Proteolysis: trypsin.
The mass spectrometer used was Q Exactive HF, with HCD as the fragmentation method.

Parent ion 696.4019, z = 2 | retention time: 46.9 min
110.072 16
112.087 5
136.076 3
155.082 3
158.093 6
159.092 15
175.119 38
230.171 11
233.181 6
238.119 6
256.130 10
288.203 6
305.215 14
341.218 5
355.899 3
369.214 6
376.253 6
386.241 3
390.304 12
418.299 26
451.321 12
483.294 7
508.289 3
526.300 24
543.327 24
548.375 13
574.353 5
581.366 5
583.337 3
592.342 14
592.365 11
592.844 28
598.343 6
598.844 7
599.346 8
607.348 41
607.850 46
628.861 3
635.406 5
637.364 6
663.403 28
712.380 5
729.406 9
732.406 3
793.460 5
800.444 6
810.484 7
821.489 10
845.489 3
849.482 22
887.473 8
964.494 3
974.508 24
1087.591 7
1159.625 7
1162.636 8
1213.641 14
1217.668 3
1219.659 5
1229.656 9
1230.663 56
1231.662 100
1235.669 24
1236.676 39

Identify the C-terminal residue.
Arginine (R).

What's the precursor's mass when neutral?
It comes to 1390.789 Da, via (m/z − 1.00728) × 2.

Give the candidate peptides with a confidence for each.
(tmtpro)-LSSAWPGTLR - very high, 99%

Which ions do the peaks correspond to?
imm(R-NH3): 112.087
y1-NH3: 158.093
imm(W): 159.092
y1: 175.119
int(PGT-H2O): 238.119
int(PGT): 256.130
y2: 288.203
whole tag: 305.215
int(PGTL): 369.214
a1: 390.304
b1: 418.299
y5-NH3: 526.300
y5: 543.327
b3-H2O: 574.353
b3: 592.365
a4: 635.406
b4: 663.403
y6-NH3: 712.380
y6: 729.406
y7: 800.444
a5: 821.489
b5: 849.482
y8: 887.473
y9: 974.508

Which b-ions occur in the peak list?
b1, b3, b4 and b5.

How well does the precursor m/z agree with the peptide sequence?
By calculation the m/z is 696.4019, which means an error of -0.1 ppm.